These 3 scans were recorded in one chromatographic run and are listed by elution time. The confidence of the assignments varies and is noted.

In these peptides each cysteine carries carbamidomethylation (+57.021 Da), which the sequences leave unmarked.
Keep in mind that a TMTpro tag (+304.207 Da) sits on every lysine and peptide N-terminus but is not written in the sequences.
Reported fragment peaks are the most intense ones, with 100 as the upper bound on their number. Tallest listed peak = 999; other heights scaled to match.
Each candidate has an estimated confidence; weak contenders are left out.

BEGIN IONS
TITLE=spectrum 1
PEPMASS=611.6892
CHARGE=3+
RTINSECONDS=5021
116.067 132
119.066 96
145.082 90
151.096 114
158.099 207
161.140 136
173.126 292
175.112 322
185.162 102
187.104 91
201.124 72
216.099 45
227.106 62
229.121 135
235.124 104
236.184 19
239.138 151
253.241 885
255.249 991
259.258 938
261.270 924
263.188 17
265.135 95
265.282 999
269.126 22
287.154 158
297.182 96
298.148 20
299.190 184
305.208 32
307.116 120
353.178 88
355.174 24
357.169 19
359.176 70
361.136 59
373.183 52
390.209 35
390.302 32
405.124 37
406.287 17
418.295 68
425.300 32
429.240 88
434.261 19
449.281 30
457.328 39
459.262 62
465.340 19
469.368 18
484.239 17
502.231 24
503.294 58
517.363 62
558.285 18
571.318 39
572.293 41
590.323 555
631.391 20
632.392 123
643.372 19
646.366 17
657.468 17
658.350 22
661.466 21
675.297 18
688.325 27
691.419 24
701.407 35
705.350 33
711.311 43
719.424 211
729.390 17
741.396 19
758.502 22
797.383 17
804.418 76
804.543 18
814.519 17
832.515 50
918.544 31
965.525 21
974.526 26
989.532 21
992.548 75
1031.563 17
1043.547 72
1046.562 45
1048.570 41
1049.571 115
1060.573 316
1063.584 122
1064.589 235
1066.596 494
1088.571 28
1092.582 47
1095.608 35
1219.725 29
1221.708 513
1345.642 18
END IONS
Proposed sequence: no peptide assigned
Several fragments fit a peptide of similar m/z: LVDSLSQR/2 at m/z 611.36, with y3+ at 390.21, y4+ at 503.29, b2+ at 517.36, y5+ at 590.32, b3+ at 632.39, y6+ at 705.35, b4+ at 719.42, y7+ at 804.42, b5+ at 832.52

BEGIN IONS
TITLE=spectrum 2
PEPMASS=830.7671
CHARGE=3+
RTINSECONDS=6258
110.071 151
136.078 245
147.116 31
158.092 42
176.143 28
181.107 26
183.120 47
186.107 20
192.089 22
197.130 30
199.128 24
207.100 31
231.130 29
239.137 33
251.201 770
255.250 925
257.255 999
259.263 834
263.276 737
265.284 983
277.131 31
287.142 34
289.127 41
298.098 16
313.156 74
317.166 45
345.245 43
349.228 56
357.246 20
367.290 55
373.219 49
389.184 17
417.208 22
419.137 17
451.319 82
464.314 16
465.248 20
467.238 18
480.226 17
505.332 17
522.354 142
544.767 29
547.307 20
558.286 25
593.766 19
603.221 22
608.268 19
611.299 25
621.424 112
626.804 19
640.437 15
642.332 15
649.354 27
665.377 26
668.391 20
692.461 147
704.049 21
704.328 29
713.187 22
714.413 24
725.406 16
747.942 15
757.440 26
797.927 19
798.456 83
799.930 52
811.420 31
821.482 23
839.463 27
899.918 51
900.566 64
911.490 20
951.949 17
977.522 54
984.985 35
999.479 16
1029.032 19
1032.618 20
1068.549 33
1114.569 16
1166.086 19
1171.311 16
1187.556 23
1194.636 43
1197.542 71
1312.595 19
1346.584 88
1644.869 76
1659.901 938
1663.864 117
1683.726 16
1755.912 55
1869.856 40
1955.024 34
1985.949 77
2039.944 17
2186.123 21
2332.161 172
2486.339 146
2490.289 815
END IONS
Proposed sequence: TVYGGGCSEMLMAHAVAK [90%]
Calculated monoisotopic mass: 2489.2726 Da
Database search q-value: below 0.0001
Assignments: immonium H at 110.07, immonium Y at 136.08, y1+ at 451.32, b2+ at 505.33, y2+ at 522.35, y3+ at 621.42, b3+ at 668.39, y4+ at 692.46, b4+ at 725.41, b6+ at 839.46, b14++ at 899.92, y6+ at 900.57, b16++ at 984.99, b7+ at 999.48, b9-H2O+ at 1197.54, b10+ at 1346.58, b15+ at 1869.86, y16+ at 1985.95, b17+ at 2039.94, precursor+ at 2490.29

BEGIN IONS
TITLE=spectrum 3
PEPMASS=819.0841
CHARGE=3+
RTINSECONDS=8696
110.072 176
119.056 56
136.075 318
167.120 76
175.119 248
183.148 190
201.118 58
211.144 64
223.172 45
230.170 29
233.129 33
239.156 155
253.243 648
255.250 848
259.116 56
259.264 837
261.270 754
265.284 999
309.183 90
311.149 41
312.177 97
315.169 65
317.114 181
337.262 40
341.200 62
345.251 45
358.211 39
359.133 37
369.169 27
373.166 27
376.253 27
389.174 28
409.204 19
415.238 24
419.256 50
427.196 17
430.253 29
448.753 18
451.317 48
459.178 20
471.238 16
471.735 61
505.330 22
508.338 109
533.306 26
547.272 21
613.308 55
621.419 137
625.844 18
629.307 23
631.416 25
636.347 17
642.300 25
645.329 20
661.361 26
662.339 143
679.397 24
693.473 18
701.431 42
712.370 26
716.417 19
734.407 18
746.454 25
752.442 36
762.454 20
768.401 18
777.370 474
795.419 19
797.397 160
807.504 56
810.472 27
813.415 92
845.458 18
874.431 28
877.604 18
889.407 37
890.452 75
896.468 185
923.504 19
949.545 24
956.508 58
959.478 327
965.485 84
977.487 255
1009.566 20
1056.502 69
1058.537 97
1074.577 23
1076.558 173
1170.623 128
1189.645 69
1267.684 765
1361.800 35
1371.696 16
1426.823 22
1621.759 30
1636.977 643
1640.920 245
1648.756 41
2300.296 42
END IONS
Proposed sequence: DVDYVCISDNYWLGK [70%]
Assignments: immonium Y at 136.08, y1+ at 451.32, y2+ at 508.34, y3+ at 621.42, b4+ at 797.40, y4+ at 807.50, precursor-NH3+++ at 813.42, b5+ at 896.47, b6+ at 1056.50, b11+ at 1648.76
Looks chimeric with: NNEDISVIPPLFTVSVDHR/3 at m/z 819.44, with y1+ at 175.12, y2+ at 312.18, y5+ at 613.31, b3+ at 662.34, y6+ at 712.37, b4+ at 777.37, b5+ at 890.45, b6+ at 977.49, b7+ at 1076.56, y10+ at 1170.62, y11+ at 1267.68

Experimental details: The sample derives from Cricetulus griseus. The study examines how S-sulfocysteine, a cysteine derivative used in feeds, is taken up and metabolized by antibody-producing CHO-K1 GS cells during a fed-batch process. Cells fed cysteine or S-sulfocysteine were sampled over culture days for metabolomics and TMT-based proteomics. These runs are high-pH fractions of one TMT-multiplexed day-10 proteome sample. Experimental condition: run type: fraction series; strain: CHO-K1 GS; material: cells; extract: tryptic peptides, high pH reversed-phase fraction; fraction: fraction 3. Digestion: trypsin. Note that the instrument was timsTOF Pro.